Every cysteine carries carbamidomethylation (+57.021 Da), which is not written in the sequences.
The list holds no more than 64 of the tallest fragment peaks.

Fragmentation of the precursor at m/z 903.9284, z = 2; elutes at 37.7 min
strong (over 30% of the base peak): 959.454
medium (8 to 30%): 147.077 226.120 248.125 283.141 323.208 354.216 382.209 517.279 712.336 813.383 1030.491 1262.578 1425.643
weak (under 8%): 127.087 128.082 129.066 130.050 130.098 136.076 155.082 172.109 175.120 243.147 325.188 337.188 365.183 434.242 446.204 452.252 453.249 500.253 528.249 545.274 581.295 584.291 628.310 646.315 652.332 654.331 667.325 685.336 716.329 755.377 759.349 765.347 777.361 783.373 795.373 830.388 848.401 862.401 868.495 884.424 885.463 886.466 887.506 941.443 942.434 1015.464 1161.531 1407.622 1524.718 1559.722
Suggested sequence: GPQVYTMAPPKEEMTQ - 99%
Modified residues: none; Elemental formula: C78H123N19O26S2; Theoretical neutral mass: 1805.8328 Da; Precursor mass error: +5.2 ppm; Bonds covered: 11 of 15
Interpreted peaks: 127.09 a2 | 129.07 y1-H2O | 130.05 y1-NH3 | 136.08 immonium Y | 147.08 y1 | 155.08 b2 | 226.12 PQ internal | 248.13 y2 | 283.14 b3 | 323.21 PPK internal | 325.19 PQV internal | 354.22 a4 | 365.18 b4-NH3 | 382.21 b4 | 452.25 PPKE internal | 517.28 a5 | 528.25 b5-NH3 | 545.27 b5 | 581.30 PPKEE internal | 628.31 b6-H2O | 646.32 b6 | 712.34 PPKEEM internal | 716.33 PKEEMT internal | 759.35 b7-H2O | 765.35 y6 | 777.36 b7 | 830.39 b8-H2O | 848.40 b8 | 862.40 y7 | 941.44 y8-H2O | 942.43 y8-NH3 | 959.45 y8 | 1030.49 y9 | 1161.53 y10 | 1262.58 y11 | 1407.62 y12-H2O | 1425.64 y12 | 1524.72 y13 | 1559.72 b14

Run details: Taxonomy: Homo sapiens. The peptides result from digestion with trypsin. MS instrument: Q Exactive | fragmentation: HCD.